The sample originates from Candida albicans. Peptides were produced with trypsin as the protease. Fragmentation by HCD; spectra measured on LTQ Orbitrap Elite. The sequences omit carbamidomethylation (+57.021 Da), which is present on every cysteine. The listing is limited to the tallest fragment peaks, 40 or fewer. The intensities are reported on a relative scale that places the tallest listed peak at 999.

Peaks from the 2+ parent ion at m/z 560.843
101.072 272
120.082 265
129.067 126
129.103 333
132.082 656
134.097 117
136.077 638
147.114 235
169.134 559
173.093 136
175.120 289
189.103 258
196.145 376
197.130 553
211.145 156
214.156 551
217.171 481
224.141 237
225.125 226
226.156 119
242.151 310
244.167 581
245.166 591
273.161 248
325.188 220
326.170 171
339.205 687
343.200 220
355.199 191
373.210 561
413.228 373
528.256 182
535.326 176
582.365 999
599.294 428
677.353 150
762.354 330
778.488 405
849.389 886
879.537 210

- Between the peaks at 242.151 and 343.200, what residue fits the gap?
  Here the gap is 101.049, a match for threonine (T) with its residue mass of 101.048.

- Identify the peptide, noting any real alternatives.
  QLTPVPLQPK
Match probability: 99%

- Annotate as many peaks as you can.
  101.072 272 a1
120.082 265 n/a
129.067 126 n/a
129.103 333 y1-H2O
132.082 656 n/a
134.097 117 n/a
136.077 638 n/a
147.114 235 y1
169.134 559 n/a
173.093 136 n/a
175.120 289 n/a
189.103 258 n/a
196.145 376 n/a
197.130 553 n/a
211.145 156 n/a
214.156 551 a2
217.171 481 n/a
224.141 237 b2-H2O
225.125 226 b2-NH3
226.156 119 y2-H2O
242.151 310 b2
244.167 581 y2
245.166 591 n/a
273.161 248 n/a
325.188 220 b3-H2O
326.170 171 b3-NH3
339.205 687 int(PLQ)
343.200 220 b3
355.199 191 y3-NH3
373.210 561 n/a
413.228 373 n/a
528.256 182 n/a
535.326 176 int(PVPLQ)
582.365 999 y5
599.294 428 n/a
677.353 150 n/a
762.354 330 n/a
778.488 405 y7
849.389 886 n/a
879.537 210 y8

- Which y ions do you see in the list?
  y1, y2, y5, y7 and y8.

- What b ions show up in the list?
  b2 and b3.

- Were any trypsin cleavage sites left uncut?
  None present.

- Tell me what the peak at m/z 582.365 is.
  m/z 582.365 is y5: the last 5 residues (PLQPK), charge 1+.